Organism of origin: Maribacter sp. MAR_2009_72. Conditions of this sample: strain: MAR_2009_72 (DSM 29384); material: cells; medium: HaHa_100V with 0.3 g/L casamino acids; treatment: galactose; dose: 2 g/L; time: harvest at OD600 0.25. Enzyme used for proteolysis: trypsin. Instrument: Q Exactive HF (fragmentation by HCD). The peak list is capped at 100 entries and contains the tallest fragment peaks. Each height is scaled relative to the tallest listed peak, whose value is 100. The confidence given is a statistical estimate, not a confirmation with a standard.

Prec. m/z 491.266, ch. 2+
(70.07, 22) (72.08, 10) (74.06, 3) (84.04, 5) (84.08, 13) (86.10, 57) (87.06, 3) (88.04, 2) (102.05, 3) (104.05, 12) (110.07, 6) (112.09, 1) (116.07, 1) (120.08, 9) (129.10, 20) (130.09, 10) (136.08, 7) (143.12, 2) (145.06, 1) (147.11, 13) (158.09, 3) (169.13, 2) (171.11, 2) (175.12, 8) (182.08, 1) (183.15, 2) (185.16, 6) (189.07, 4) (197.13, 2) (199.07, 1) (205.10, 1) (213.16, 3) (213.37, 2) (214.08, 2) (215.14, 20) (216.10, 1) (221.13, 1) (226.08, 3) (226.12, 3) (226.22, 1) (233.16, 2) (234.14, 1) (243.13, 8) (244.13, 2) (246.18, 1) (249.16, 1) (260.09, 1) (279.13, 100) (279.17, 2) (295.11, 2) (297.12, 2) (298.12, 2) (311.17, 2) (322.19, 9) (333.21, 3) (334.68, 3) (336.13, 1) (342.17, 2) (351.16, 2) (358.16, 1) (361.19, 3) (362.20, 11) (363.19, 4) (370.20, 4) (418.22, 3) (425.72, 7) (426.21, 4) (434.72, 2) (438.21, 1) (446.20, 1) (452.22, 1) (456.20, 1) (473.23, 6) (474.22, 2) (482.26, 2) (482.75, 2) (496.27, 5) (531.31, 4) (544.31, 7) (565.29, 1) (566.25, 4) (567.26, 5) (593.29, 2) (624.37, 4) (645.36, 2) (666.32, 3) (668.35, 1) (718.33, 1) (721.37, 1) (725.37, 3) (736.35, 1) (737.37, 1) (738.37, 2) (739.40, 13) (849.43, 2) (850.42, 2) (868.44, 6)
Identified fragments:
| m/z | ion |
|---|---|
| 147.11 | y1 |
| 246.18 | y2 |
| 333.21 | y3 |
| 496.27 | y4 |
| 624.37 | y5 |
| 739.40 | y6 |
| 370.20 | y6^2 |
| 868.44 | y7 |
| 434.72 | y7^2 |
| 243.13 | b2 |
| 358.16 | b3 |
| 736.35 | b6 |
| 418.22 | b7^2 |
| 129.10 | y1-H2O |
| 130.09 | y1-NH3 |
| 361.19 | y6-H2O^2 |
| 850.42 | y7-H2O |
| 425.72 | y7-H2O^2 |
| 426.21 | y7-NH3^2 |
| 215.14 | a2 |
| 482.26 | prec-H2O^2 |
| 482.75 | prec-NH3^2 |
| 72.08 | V immonium |
| 84.04 | E-H2O immonium |
| 84.08 | K-NH3 immonium |
| 86.10 | L/I immonium |
| 88.04 | D immonium |
| 102.05 | E immonium |
| 136.08 | Y immonium |
Match: LEDKYSVK
Certainty: firm, 99%
Modifications: none
Calculated mass: 980.5179 Da
Intensity explained: 43%
Measured neutral mass: 980.517 Da
Termini: one end was not made by the enzyme